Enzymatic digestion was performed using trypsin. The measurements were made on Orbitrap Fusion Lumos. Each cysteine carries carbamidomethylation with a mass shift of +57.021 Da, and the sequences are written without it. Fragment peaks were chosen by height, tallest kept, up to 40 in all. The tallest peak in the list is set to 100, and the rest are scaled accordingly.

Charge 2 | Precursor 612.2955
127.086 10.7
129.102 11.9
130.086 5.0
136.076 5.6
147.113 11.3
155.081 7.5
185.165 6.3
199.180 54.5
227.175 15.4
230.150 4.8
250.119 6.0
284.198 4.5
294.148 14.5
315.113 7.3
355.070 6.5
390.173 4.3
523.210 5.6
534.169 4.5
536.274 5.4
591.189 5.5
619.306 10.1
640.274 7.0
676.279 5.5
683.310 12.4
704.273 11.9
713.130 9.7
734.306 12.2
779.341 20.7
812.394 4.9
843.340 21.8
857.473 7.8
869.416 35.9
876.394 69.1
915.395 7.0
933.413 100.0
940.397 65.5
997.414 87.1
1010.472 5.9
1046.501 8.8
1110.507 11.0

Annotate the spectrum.
y1 +K (147.113); y2 +M[+15.9949] (294.148); y4 +EI (536.274); y5 +M[+15.9949] (683.310); y6 +C (843.340); y7 +P (940.397); y8 +G (997.414); y9 +L (1110.507); b2 +LL (227.175); b3 +G (284.198); y1-H2O (129.102); y1-NH3 (130.086); y2-CH4SO (230.150); y6-CH4SO (779.341); y7-CH4SO (876.394); y8-CH4SO (933.413); y9-CH4SO (1046.501); a2 (199.180); internal-GP-CO (127.086); internal-GP (155.081); internal-GPC (315.113); internal-PCM[+15.9949]E (534.169)

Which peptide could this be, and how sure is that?
1. LLGPCM[+15.9949]EIM[+15.9949]K | high, 99%

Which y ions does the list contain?
y1, y2, y4, y5, y6, y7, y8 and y9.